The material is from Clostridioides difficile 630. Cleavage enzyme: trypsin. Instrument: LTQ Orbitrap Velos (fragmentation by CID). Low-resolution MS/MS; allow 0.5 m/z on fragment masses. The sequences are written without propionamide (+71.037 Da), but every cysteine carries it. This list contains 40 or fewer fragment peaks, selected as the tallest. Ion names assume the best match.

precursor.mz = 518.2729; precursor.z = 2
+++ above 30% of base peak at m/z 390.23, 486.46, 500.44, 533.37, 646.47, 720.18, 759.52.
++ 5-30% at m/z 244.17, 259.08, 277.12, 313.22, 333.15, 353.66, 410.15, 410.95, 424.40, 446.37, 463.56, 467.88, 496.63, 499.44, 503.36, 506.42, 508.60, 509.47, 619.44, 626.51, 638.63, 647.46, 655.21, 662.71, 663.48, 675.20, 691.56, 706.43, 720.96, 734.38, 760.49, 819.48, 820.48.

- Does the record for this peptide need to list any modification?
  Yes. Reportable: oxidation on M1.

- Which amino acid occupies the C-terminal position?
  K (lysine).

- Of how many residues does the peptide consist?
  It contains 9 residues.

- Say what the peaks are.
  646.47 [y6] | 759.52 [y7] | 390.23 [b3] | 533.37 [y5] | 509.47 [prec-H2O++] | 277.12 [b2] | 647.46 [y6 isotope] | 503.36 [b4] | 259.08 [b2-H2O] | 333.15 [y3] | 446.37 [y4]

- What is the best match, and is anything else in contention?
  M[+15.9949]EILSLGEK 99%

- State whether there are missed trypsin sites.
  There are none.

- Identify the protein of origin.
  Transcriptional regulator, TPR family (CD630_36680, Q181S0), residues 1 to 9.

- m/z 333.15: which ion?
  m/z 333.15 is assigned as y3, that is, the last 3 residues (GEK), charge 1+.